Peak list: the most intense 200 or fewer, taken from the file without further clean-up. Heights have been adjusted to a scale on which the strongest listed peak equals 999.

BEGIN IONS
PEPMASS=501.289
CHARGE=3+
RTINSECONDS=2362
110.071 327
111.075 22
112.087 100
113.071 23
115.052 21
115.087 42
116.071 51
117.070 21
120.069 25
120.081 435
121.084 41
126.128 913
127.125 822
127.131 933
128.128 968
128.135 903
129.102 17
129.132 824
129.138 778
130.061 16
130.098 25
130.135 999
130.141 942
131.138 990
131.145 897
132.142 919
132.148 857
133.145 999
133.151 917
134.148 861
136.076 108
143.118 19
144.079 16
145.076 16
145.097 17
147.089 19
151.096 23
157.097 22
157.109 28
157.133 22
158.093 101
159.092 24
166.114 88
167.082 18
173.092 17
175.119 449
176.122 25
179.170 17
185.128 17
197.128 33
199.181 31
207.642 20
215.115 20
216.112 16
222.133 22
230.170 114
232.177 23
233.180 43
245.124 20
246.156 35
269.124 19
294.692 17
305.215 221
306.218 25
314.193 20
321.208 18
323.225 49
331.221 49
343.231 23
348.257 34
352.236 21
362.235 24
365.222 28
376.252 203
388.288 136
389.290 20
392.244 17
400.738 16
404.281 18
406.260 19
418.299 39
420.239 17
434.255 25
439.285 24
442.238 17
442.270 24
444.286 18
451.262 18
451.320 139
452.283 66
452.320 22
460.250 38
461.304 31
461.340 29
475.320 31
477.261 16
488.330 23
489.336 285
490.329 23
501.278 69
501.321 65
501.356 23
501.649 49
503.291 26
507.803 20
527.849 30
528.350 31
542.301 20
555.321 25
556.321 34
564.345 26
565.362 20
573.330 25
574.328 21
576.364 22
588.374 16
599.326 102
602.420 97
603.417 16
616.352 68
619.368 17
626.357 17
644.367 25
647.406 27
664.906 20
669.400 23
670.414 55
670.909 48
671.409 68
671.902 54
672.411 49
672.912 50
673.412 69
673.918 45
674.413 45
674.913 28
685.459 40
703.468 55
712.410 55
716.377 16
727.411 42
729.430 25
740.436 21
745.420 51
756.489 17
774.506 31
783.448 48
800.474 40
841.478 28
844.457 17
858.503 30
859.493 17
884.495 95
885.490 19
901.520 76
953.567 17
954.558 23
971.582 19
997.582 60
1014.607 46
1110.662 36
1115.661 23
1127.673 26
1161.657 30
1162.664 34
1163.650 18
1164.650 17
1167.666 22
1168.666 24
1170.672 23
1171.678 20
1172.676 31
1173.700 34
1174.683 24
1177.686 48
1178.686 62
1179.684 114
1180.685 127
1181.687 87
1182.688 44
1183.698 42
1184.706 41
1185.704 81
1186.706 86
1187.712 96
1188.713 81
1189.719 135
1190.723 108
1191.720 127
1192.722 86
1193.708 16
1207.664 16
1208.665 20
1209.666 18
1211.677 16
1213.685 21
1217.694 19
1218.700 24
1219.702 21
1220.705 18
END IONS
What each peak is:
| m/z | ion |
|---|---|
| 175.12 | y1 |
| 418.30 | b1 |
| 901.52 | b5 |
| 1014.61 | b6 |
| 1127.67 | b7 |
| 157.11 | y1-H2O |
| 158.09 | y1-NH3 |
| 112.09 | imm R-NH3 |
| 159.09 | imm W |
| 305.22 | tag ion |
| 126.13 | reporter ion |
| 127.13 | reporter ion |
| 127.13 | reporter ion |
| 128.13 | reporter ion |
| 128.14 | reporter ion |
| 129.13 | reporter ion |
| 129.14 | reporter ion |
| 130.14 | reporter ion |
| 130.14 | reporter ion |
| 131.14 | reporter ion |
| 131.15 | reporter ion |
| 132.14 | reporter ion |
| 132.15 | reporter ion |
| 133.15 | reporter ion |
| 133.15 | reporter ion |
| 134.15 | reporter ion |
| 176.12 | y1 M+1 |
| 306.22 | tag ion M+1 |
Peptide call: [TMTpro]-LPWAELICPR
Conf.: likely

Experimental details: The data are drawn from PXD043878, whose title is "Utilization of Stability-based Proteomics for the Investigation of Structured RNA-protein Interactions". The sample originates from Homo sapiens. Recorded for this sample: strain: LNCaP; material: nuclear lysate. Peptides were generated by digestion with trypsin. The peptide ions were fragmented by HCD; the mass spectrometer was Orbitrap Exploris 480.